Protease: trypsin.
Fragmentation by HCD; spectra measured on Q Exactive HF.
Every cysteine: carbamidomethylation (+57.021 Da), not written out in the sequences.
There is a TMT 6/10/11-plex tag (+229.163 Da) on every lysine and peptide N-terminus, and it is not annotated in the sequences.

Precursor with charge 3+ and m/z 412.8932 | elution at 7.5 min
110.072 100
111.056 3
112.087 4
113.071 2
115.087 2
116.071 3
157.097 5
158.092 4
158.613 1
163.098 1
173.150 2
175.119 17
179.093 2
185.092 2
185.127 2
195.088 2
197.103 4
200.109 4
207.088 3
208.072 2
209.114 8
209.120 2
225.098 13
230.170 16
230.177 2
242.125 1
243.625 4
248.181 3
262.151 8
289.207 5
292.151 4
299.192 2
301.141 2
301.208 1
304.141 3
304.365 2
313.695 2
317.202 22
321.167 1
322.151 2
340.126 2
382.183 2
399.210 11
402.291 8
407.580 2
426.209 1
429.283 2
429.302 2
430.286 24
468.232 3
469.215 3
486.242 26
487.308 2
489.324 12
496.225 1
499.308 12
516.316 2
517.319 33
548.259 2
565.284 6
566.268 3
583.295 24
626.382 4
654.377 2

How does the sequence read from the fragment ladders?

Precursor m/z 412.8932 at 3+ works out to 1235.658 Da neutral mass.

For the y series, read from the C-terminus and start from water plus a proton (19.018):
y1 175.119: +156.101 = R
y2 262.151: +87.032 = S
y3 399.210: +137.059 = H
y4 486.242: +87.032 = S
y5 583.295: +97.053 = P
From the last y ion to the intact peptide (MH+): 653.37 = a gap (residues unknown)

b series, N-terminal residue first, counted from a proton (1.007):
b1 317.202: +316.195 = S with the terminal +229.16
b2 430.286: +113.084 = L/I
b3 517.319: +87.033 = S
b4 654.377: +137.058 = H

Spectrum assigned to SLSHPSHSR (calc. 1235.657 Da). The mass differences alone cannot distinguish L from I.

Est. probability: 0.99
Fragment annotation:
m/z 110.072: immonium H
m/z 517.319: b3
m/z 486.242: y4
m/z 583.295: y5
m/z 430.286: b2
m/z 317.202: b1
m/z 175.119: y1
m/z 230.170: whole tag
m/z 225.098: int SH
m/z 489.324: a3
m/z 499.308: b3-H2O
m/z 399.210: y3
m/z 402.291: a2
m/z 262.151: y2
m/z 565.284: y5-H2O
m/z 157.097: int PS-CO
m/z 289.207: a1
m/z 243.625: y4++
m/z 112.087: immonium R-NH3
m/z 626.382: a4
m/z 292.151: y5++
m/z 158.092: y1-NH3
m/z 200.109: y3++
m/z 197.103: int SH-CO
m/z 566.268: y5-NH3
m/z 468.232: y4-H2O
m/z 469.215: y4-NH3
m/z 304.141: int SHP-H2O
m/z 207.088: int SH-H2O
m/z 654.377: b4
m/z 382.183: y3-NH3
m/z 185.092: int PS
m/z 322.151: int SHP